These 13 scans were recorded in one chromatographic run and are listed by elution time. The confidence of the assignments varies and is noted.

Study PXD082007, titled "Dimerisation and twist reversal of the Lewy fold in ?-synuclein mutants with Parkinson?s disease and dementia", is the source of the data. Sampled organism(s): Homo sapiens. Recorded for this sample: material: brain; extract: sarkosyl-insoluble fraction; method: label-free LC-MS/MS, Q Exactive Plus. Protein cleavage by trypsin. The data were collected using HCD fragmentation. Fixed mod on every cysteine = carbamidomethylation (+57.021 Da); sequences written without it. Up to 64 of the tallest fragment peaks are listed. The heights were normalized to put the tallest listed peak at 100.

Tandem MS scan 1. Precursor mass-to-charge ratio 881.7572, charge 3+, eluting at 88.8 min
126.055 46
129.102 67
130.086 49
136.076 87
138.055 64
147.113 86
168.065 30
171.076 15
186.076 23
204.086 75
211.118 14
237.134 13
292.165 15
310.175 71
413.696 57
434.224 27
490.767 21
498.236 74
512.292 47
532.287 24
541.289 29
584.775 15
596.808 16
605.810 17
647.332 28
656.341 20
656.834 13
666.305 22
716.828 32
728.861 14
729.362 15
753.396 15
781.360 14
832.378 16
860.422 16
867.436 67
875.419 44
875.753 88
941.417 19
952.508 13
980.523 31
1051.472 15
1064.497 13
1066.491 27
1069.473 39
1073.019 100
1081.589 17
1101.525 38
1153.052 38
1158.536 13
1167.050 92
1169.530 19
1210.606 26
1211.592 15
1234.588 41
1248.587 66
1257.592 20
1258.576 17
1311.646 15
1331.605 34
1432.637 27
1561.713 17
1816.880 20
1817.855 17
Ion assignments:
mz,ion
129.102,y1-H2O
130.086,y1-NH3
136.076,imm Y
147.113,y1
211.118,b2-NH3
292.165,y2-H2O
310.175,y2
413.696,y7++
434.224,b9++
490.767,b10++
498.236,y4
512.292,b5
532.287,b11-H2O++
541.289,b11++
584.775,y10++
596.808,b12-H2O++
605.810,b12++
647.332,b13-H2O++
656.341,b13++
666.305,y11++
716.828,y12++
728.861,b14-H2O++
729.362,b14-NH3++
753.396,b8
781.360,y13++
867.436,b9
875.419,p-H2O+++
875.753,p-NH3+++
941.417,y8
980.523,b10
1051.472,y9-H2O
1064.497,b20-NH3++
1069.473,y9
1073.019,b20++
1081.589,b11
1101.525,b21++
1158.536,y21++
1167.050,b22++
1210.606,b12
1248.587,b23++
1311.646,b13
1331.605,y11
1432.637,y12
1561.713,y13
1816.880,b17
Assignment: ARVANPSGNLTETYVQDRGDGMYK selected as M+1 (confidence 99%)

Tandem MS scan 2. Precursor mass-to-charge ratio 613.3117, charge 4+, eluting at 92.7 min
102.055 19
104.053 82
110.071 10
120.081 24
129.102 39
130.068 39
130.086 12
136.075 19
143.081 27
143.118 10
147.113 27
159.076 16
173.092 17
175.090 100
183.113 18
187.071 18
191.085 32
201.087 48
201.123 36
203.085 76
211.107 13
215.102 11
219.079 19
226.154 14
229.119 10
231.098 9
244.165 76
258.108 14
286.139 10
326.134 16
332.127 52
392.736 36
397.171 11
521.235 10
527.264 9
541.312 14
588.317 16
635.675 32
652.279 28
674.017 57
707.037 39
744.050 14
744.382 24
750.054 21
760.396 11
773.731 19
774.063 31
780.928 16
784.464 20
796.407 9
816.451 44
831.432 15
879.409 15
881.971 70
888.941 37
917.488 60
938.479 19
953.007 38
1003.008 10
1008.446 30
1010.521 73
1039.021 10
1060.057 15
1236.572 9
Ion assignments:
mz,ion
102.055,imm E
104.053,imm M
110.071,imm H
129.102,y1-H2O
130.086,y1-NH3
143.081,internal-AA
147.113,y1
159.076,internal-DA-CO
173.092,internal-AE-CO
175.090,a2
183.113,internal-SI-H2O
187.071,internal-DA
201.087,internal-AE
201.123,internal-SI
203.085,b2
211.107,internal-EV-H2O
215.102,internal-VD
226.154,y2-H2O
229.119,internal-EV
244.165,y2
258.108,internal-DAA
286.139,internal-VDA
332.127,b3
392.736,y7++
588.317,y16+++
635.675,y18+++
674.017,y19+++
707.037,y20+++
750.054,y21+++
773.731,y22+++
774.063,y22+++ iso1
780.928,y14++
784.464,y7
816.451,y15++
881.971,y16++
917.488,y17++
953.007,y18++
1010.521,y19++
1060.057,y20++
Assignment: MAEVDAAMAARPHSIDGRVVEPK (confidence 99%)

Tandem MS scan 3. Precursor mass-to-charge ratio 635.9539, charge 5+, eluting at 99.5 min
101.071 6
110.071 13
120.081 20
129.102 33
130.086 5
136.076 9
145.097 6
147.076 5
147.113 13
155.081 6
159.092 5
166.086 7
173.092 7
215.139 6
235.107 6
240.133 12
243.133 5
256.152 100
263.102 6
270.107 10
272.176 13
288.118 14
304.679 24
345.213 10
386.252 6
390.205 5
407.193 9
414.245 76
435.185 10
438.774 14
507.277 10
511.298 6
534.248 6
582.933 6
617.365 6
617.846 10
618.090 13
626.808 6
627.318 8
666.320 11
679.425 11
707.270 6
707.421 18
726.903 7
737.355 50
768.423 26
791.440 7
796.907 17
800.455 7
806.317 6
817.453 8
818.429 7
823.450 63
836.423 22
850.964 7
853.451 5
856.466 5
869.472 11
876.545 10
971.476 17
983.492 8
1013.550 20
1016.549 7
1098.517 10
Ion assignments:
mz,ion
101.071,imm Q
110.071,imm H
120.081,imm F
129.102,y1-H2O
130.086,y1-NH3
147.113,y1
155.081,internal-PG
256.152,b5++
304.679,b6++
345.213,y3
386.252,a4
414.245,b4
511.298,b5
679.425,a7
707.421,b7
768.423,y7
796.907,y15++
823.450,y23+++
853.451,y16++
856.466,y24+++
869.472,y8
Assignment: RASVPPVPGKPRQVLPPGTSHFTPPQTPTK selected as M+1 (confidence 75%); alternatively RASVPPVPGKPRQ[Deamidated]VLPPGTSHFTPPQTPTK (confidence 10%)
Deamidation and a 13C precursor both add about 1 Da.

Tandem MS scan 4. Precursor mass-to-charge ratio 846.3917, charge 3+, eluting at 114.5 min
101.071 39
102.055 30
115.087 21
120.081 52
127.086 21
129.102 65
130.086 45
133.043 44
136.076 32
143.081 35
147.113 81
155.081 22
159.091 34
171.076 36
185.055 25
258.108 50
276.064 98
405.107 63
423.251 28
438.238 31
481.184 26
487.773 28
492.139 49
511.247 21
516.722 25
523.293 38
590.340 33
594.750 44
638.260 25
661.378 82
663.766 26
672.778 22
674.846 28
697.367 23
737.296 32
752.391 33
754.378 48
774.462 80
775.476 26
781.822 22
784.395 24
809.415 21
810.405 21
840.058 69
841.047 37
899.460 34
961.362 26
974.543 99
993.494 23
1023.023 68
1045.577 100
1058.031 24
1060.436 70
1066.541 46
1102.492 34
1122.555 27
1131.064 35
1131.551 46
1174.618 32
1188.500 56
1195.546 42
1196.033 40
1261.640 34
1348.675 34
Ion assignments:
mz,ion
101.071,imm Q
102.055,imm E
129.102,y1-H2O
130.086,y1-NH3
133.043,a1
147.113,y1
159.091,imm W
276.064,b2
405.107,b3
423.251,y7++
481.184,b8++
487.773,y8++
492.139,b4
523.293,y9++
590.340,y4
594.750,b10++
638.260,b11++
661.378,y5
672.778,b12-H2O++
674.846,y12++
697.367,internal-PSREVQ
737.296,b13-H2O++
754.378,y20+++
774.462,y6
781.822,b14++
840.058,p-H2O+++
961.362,b8
974.543,y8
1023.023,y18++
1045.577,y9
1058.031,y19-NH3++
1060.436,b9
1066.541,y19++
1102.492,b20++
1122.555,y20-NH3++
1131.064,y20++
1174.618,y10
1188.500,b10
1195.546,b21++
1261.640,y11
1348.675,y12
Assignment: CDESPSREVQSSEAEALARTWK selected as M+1 (confidence 99%)

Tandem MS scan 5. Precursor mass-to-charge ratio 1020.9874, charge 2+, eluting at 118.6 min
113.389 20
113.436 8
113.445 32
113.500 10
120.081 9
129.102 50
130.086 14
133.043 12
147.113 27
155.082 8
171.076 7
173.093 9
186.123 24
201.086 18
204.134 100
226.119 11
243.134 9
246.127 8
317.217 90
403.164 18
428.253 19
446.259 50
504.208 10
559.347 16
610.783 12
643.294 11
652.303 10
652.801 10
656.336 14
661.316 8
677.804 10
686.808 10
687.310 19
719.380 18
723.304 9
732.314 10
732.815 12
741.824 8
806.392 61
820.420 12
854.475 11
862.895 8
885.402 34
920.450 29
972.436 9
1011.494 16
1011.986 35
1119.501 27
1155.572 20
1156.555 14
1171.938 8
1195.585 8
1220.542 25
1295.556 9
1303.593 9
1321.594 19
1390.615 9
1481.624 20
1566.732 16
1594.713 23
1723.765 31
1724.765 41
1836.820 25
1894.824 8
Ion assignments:
mz,ion
120.081,imm F
129.102,y1-H2O
130.086,y1-NH3
133.043,imm C(cam)
147.113,y1
173.093,a2
186.123,y2-H2O
201.086,b2
204.134,y2
243.134,internal-EI
317.217,y3
403.164,internal-CIE
428.253,y4-H2O
446.259,y4
504.208,internal-TCIE
559.347,y5
610.783,b11++
652.303,b12-H2O++
652.801,b12-NH3++
656.336,b6
661.316,b12++
719.380,y6
732.314,b13-H2O++
732.815,b13-NH3++
806.392,y14++
820.420,y7
885.402,b8
920.450,y16++
972.436,b9
1011.494,p-H2O++
1011.986,p-NH3++
1119.501,b10
1155.572,y10
1220.542,b11
1303.593,b12-H2O
1321.594,b12
1481.624,b13
1594.713,b14
1723.765,b15
1724.765,b15 iso1
1836.820,b16
Assignment: AEIDARNDSFTTCIELGK selected as M+1 (confidence 99%)

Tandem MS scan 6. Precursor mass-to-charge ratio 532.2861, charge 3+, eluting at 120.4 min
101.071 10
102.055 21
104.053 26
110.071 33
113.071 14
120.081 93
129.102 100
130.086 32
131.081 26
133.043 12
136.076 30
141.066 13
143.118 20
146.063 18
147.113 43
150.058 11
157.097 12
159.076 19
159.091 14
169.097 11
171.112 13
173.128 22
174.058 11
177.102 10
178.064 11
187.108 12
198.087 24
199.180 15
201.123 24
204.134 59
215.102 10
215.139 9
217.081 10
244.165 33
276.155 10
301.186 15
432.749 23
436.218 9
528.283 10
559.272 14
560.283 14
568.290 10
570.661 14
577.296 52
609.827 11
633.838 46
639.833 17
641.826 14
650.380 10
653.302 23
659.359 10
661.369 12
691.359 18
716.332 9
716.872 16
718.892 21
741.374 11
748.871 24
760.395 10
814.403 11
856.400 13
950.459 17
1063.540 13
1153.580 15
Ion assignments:
mz,ion
129.102,y1-H2O
130.086,y1-NH3
131.081,a2
136.076,imm Y
141.066,b2-H2O
147.113,y1
159.076,b2
187.108,y2-NH3
198.087,b3-H2O
204.134,y2
432.749,y7++
568.290,y10-H2O++
577.296,y10++
633.838,y11++
718.892,y13++
1153.580,y10
Assignment: GTGLLSSDYRIIN[Deamidated]GK (confidence 90%)

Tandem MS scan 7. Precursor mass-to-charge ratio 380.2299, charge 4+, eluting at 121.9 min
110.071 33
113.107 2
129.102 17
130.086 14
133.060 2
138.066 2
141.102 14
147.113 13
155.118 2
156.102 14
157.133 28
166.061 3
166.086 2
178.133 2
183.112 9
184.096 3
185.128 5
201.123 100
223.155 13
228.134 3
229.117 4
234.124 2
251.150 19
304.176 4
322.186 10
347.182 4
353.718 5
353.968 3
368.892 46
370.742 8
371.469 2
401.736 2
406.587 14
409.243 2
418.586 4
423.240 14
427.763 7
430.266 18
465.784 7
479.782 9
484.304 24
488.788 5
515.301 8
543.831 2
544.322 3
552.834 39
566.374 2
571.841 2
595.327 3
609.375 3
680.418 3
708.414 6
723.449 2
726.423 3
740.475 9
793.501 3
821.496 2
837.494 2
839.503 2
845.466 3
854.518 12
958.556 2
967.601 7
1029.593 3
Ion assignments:
mz,ion
110.071,imm H
129.102,y1-H2O
130.086,y1-NH3
147.113,y1
157.133,internal-IA-CO
185.128,internal-IA
201.123,a2
223.155,internal-LH-CO
228.134,internal-LN
229.117,b2
251.150,internal-LH
322.186,internal-ALH
368.892,y9+++
370.742,y6++
406.587,y10+++
427.763,y7++
430.266,y11+++
484.304,y8++
544.322,y9-NH3++
552.834,y9++
609.375,y10++
723.449,y6-NH3
740.475,y6
837.494,y7-NH3
854.518,y7
967.601,y8
Assignment: DIALHLNPRLNIK selected as M+1 (confidence 99%)

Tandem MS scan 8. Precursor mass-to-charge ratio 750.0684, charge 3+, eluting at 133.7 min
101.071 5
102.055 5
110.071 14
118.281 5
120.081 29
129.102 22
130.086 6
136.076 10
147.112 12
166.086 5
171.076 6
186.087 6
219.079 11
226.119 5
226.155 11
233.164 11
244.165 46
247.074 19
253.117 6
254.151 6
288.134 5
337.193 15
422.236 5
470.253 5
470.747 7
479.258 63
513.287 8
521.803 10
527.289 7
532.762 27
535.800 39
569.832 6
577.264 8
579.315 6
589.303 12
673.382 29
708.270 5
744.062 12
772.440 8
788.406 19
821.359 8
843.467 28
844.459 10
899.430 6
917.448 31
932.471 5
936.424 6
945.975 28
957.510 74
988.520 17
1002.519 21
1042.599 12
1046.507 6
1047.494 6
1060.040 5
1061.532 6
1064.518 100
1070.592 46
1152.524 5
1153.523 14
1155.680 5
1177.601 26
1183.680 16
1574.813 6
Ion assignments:
mz,ion
102.055,imm E
120.081,imm F
129.102,y1-H2O
130.086,y1-NH3
147.112,y1
186.087,internal-AN
226.155,y2-H2O
244.165,y2
337.193,y5++
422.236,b9++
470.253,b10-H2O++
470.747,b10-NH3++
479.258,b10++
527.289,b11-NH3++
532.762,y8++
535.800,b11++
589.303,y9++
673.382,y5
744.062,p-NH3+++
788.406,y6
843.467,b9
899.430,y7-H2O
917.448,y7
945.975,b17++
957.510,b10
1002.519,b18++
1042.599,a11
1046.507,y8-H2O
1047.494,y8-NH3
1064.518,y8
1070.592,b11
1155.680,a12
1177.601,y9
1183.680,b12
1574.813,b15
Assignment: LGIRGSSTANLIFEDCRIPK selected as M+1 (confidence 99%)

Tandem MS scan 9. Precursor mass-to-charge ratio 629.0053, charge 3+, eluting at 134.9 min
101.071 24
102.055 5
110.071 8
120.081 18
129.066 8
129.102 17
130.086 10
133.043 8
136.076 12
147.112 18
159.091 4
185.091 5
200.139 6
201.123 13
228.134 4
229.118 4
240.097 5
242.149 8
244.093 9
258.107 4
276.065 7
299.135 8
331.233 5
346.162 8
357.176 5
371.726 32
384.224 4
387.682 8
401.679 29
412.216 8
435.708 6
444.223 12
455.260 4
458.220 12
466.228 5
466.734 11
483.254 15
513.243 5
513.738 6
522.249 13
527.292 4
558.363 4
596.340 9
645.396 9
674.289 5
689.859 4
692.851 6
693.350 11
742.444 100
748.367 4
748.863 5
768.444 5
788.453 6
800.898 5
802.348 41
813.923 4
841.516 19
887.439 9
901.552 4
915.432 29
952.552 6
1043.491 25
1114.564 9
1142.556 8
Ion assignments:
mz,ion
101.071,imm Q
102.055,imm E
129.102,y1-H2O
130.086,y1-NH3
133.043,a1
147.112,y1
185.091,internal-PS
200.139,internal-QV-CO
201.123,internal-DL-CO
228.134,internal-QV
229.118,internal-DL
240.097,internal-EQ-H2O
242.149,internal-QI
258.107,internal-EQ
276.065,b2
299.135,internal-PSN
331.233,y3
371.726,y7++
401.679,b6++
412.216,internal-QVPS
458.220,b7++
483.254,internal-PSNLA
513.243,b8-H2O++
513.738,b8-NH3++
522.249,b8++
527.292,internal-LREQ
558.363,y5
596.340,internal-PSNLAL
645.396,y6
674.289,b5
742.444,y7
802.348,b6
841.516,y8
887.439,a7
915.432,b7
952.552,y9-NH3
1043.491,b8
1114.564,a9
1142.556,b9
Assignment: CDLREQIQVPSNLALK selected as M+1 (confidence 99%)

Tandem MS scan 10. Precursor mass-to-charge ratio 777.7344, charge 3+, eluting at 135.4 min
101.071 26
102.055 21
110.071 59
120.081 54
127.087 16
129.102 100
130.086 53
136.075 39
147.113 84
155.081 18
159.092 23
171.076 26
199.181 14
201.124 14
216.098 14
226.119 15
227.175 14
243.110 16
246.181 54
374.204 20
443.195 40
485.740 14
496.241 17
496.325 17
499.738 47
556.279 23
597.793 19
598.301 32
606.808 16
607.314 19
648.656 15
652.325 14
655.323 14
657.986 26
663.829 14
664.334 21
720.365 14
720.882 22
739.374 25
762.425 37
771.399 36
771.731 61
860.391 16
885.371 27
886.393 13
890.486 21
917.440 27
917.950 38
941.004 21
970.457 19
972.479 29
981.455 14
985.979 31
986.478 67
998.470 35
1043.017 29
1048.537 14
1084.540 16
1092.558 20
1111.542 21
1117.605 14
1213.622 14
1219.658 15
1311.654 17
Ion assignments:
mz,ion
101.071,imm Q
102.055,imm E
110.071,imm H
120.081,imm F
129.102,y1-H2O
130.086,y1-NH3
147.113,y1
199.181,internal-LL-CO
216.098,internal-TN
227.175,internal-LL
246.181,y2
443.195,b7++
496.325,y4
499.738,b8++
556.279,b9++
597.793,b10-H2O++
598.301,b10-NH3++
606.808,b10++
607.314,b10++ iso1
655.323,b11-NH3++
663.829,b11++
664.334,b11++ iso1
720.365,b12++
762.425,y6
771.399,p-NH3+++
771.731,p-NH3+++ iso1
885.371,b7
890.486,y7
917.440,b15++
917.950,b15++ iso1
981.455,b8-NH3
985.979,b16++
986.478,b16++ iso1
998.470,b8
1111.542,b9
1117.605,y9
Assignment: DFHREAELLTNLQHEHIVK selected as M+2 (confidence 70%); alternatively DFHREAELLTNLQ[Deamidated]HEHIVK selected as M+1 (confidence 10%); alternatively DFHREAELLTN[Deamidated]LQHEHIVK selected as M+1 (confidence 10%)
Deamidation and a 13C precursor both add about 1 Da.

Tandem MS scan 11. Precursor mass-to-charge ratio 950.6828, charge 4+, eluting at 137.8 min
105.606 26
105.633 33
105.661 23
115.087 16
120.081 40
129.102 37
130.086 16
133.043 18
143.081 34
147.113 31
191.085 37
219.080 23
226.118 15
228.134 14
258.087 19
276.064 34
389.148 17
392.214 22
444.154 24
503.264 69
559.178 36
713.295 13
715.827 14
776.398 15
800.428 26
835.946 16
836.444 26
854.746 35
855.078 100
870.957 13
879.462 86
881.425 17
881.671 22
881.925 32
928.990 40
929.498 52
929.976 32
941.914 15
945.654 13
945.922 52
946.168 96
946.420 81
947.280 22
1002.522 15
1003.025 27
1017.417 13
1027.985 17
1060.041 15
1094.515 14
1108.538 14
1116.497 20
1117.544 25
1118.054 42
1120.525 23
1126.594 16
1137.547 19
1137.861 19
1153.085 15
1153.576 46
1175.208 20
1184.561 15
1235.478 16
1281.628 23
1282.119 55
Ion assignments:
mz,ion
120.081,imm F
129.102,y1-H2O
130.086,y1-NH3
133.043,imm C(cam)
147.113,y1
191.085,a2
219.080,b2
228.134,internal-GGL
444.154,internal-PCAD
559.178,internal-PCADD
800.428,y15++
835.946,y16++
836.444,y16++ iso1
854.746,y24+++
855.078,y24+++ iso1
870.957,y17-NH3++
879.462,y17++
928.990,y18++
929.498,y18++ iso1
1002.522,y19++
1003.025,y19++ iso1
1060.041,y20++
1108.538,y21-H2O++
1117.544,y21++
1118.054,y21++ iso1
1153.085,y22++
1235.478,b12
1281.628,y24++
1282.119,y24++ iso1
Assignment: SMSEDGGLQESNPCADDFVSASTADVSHTNLGTIRK selected as M+3 (confidence 90%)

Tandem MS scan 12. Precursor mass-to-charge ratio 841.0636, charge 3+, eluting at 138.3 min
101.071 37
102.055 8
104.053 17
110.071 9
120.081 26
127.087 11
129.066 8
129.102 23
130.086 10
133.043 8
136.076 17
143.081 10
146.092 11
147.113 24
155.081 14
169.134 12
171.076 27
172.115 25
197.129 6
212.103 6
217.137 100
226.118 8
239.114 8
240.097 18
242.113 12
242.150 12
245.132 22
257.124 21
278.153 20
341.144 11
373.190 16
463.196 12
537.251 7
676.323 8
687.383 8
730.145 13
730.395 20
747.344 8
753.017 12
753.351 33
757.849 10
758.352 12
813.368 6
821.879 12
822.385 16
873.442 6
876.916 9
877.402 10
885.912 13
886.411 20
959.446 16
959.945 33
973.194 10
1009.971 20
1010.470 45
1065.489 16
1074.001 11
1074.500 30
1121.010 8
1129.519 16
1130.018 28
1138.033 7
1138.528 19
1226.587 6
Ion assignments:
mz,ion
101.071,imm Q
102.055,imm E
104.053,imm M
120.081,imm F
129.102,y1-H2O
130.086,y1-NH3
133.043,imm C(cam)
136.076,imm Y
147.113,y1
217.137,a2
245.132,b2
278.153,y2
373.190,b3
537.251,y4
676.323,y11++
757.849,y12++
758.352,y12++ iso1
813.368,y13-NH3++
821.879,y13++
822.385,y13++ iso1
876.916,y14-H2O++
877.402,y14-NH3++
885.912,y14++
886.411,y14++ iso1
959.446,y15++
959.945,y15++ iso1
1009.971,y16++
1010.470,y16++ iso1
1065.489,y17-NH3++
1074.001,y17++
1074.500,y17++ iso1
1129.519,y18-NH3++
1130.018,y18-NH3++ iso1
1138.033,y18++
1138.528,y18++ iso1
Assignment: MIQQTFQQYASLREEECVMK selected as M+2 (confidence 99%)

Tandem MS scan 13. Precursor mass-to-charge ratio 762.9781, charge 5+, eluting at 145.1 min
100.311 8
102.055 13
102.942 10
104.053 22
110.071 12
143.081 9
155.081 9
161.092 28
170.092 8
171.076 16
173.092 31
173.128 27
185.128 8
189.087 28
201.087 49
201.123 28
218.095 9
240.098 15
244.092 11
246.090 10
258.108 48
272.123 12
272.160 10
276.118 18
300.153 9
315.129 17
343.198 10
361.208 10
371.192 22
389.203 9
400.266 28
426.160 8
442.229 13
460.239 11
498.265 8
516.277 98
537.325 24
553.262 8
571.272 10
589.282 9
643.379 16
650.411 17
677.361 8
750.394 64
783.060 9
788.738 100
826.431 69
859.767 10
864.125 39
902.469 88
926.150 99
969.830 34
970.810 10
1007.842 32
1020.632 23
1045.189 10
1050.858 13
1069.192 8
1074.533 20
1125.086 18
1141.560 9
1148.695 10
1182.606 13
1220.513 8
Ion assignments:
mz,ion
102.055,imm E
104.053,imm M
110.071,imm H
161.092,a2
171.076,b2-H2O
173.092,internal-AE-CO
173.128,internal-SL-CO
185.128,internal-LA
189.087,b2
201.087,internal-AE
201.123,internal-SL
218.095,internal-NM-CO
244.092,internal-EN
246.090,internal-NM
258.108,b3-H2O
272.123,internal-AEA
272.160,internal-SLA
276.118,b3
300.153,internal-ADL
315.129,internal-AEN
361.208,a4
371.192,b4-H2O
389.203,b4
400.266,y3
442.229,b5-H2O
460.239,b5
537.325,y4
571.272,b6-H2O
589.282,b6
643.379,y11++
650.411,y5
750.394,y19+++
788.738,y20+++
826.431,y21+++
864.125,y22+++
902.469,y23+++
926.150,y24+++
969.830,y25+++
1007.842,y26+++
1020.632,y9
1050.858,y27+++
1074.533,y28+++
1125.086,y19++
1148.695,y10
1182.606,y20++
1220.513,b12
Assignment: TSSLAEAENMADLIDGYCRLQGEHQGSLIIHPRK selected as M+1 (confidence 95%)